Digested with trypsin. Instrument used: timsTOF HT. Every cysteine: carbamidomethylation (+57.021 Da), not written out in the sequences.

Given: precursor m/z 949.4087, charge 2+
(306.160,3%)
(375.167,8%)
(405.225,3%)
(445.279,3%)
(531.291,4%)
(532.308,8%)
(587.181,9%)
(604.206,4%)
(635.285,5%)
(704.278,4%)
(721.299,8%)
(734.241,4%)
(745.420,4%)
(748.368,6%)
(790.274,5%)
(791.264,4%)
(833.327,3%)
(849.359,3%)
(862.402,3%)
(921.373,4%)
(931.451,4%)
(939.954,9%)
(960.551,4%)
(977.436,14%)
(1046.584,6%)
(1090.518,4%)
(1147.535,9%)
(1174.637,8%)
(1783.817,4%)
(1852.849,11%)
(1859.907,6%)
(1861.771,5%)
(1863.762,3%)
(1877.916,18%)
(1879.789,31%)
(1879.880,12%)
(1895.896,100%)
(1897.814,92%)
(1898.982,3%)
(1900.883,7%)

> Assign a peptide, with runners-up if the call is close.
#1 QNMDDFGLN[Deamidated]NIDDVMR: probable
#2 QNMDDFGLNN[Deamidated]IDDVMR: unlikely
The site of the modification is ambiguous.

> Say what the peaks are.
{"y(2)": 306.160, "y(3)": 405.225, "b(5)-NH3": 587.181, "b(5)": 604.206, "y(5)": 635.285, "b(6)-NH3": 734.241, "y(6)": 748.368, "b(7)-H2O": 790.274, "b(7)-NH3": 791.264, "y(7)": 862.402, "b(8)": 921.373, "y(8)": 977.436, "y(9)": 1090.518, "y(10)": 1147.535, "parent": 1897.814}